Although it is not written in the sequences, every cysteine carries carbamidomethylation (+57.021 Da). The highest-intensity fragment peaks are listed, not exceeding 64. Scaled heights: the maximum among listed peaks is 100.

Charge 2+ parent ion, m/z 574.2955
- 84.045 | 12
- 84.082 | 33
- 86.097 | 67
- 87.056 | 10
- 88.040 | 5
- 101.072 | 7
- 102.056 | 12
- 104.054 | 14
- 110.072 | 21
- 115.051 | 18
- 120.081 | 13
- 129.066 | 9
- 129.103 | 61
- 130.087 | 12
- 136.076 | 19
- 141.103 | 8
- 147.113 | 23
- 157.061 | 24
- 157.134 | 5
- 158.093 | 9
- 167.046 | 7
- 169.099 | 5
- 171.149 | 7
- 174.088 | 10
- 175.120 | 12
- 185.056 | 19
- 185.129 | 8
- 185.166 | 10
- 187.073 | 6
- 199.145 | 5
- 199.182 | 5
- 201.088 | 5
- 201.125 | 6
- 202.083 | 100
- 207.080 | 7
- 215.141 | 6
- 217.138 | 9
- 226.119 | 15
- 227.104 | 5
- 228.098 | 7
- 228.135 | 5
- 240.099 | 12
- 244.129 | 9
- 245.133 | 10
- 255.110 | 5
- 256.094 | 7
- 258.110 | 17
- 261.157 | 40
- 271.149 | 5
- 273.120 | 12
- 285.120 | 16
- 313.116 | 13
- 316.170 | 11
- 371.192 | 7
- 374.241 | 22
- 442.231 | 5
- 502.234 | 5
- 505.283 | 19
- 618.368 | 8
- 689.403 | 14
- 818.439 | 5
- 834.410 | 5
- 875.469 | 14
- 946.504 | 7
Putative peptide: SNAGEALMLNK - almost certain, 99%
Calculated monoisotopic mass: 1146.5703 Da; Share of listed intensity explained: 72%; Bond coverage: 8 of 10; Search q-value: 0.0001; Source protein: Branched-chain-amino-acid aminotransferase (ilvE, Q1Q504); Position in protein: 168-178; Organism: Kuenenia stuttgartiensis; Residues the ladder does not order: S1-N2, G4-E5
Peak labels:
202.08  b2
86.10  immonium L/I
129.10  y1-H2O
261.16  y2
84.08  immonium K-NH3
147.11  y1
374.24  y3
505.28  y4
185.06  b2-NH3
258.11  AGE internal
689.40  y6
104.05  immonium M
875.47  y8
313.12  b4-NH3
240.10  AGE-H2O internal
84.05  immonium E-H2O
102.06  immonium E
130.09  y1-NH3
273.12  b3
316.17  ALM internal
245.13  LM internal
174.09  a2
87.06  immonium N
129.07  AG internal
244.13  y2-NH3
217.14  LM-CO internal
618.37  y5
185.13  AL internal
946.50  y9
101.07  AG-CO internal
256.09  b3-NH3
371.19  GEAL internal
187.07  GE internal
228.14  LN internal
255.11  b3-H2O
157.13  AL-CO internal
201.09  EA internal

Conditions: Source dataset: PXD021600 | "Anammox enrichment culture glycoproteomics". The study's record names Candidatus Kuenenia stuttgartensis and Candidatus Brocadia sapporoensis. Sample details: material: enrichment culture biomass. The proteins had been digested by trypsin. Measured on Q Exactive (HCD).